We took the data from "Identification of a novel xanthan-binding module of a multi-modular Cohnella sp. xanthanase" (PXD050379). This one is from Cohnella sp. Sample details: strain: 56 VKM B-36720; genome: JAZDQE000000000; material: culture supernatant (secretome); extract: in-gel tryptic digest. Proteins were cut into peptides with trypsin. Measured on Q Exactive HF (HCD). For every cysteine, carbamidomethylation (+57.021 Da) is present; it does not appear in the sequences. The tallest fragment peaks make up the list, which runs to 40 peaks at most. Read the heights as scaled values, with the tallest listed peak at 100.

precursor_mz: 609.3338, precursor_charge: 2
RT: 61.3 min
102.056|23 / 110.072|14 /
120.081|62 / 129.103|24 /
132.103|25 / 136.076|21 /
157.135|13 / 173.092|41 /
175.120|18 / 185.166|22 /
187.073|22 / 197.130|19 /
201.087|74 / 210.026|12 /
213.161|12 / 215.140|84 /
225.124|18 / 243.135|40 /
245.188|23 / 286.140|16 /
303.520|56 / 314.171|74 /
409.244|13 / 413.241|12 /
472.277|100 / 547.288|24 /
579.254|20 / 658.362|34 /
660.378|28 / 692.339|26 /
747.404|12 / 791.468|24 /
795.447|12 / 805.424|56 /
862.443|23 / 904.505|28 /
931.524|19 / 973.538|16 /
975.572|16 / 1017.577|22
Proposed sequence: AELVFWPLDK
Certainty: confident, 99%
Modified residues: none | Elemental formula: C60H88N12O15 | Calculated monoisotopic mass: 1216.6492 Da | Precursor error: +3.1 ppm | Intensity explained: 58% | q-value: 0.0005 | Precursor neutral mass: 1216.653 Da | Residues whose order the peaks leave open: A1-E2, P7-K10
Ions assigned:
- 472.277: y4+
- 658.362: y5+
- 805.424: y6+
- 1017.577: y8+
- 201.087: b2+
- 314.171: b3+
- 413.241: b4+
- 129.103: y1-H2O+
- 173.092: a2+
- 185.166: LV-CO internal
- 213.161: LV internal
- 215.140: EL-CO internal
- 225.124: EL-H2O internal
- 243.135: EL internal
- 102.056: imm E
- 120.081: imm F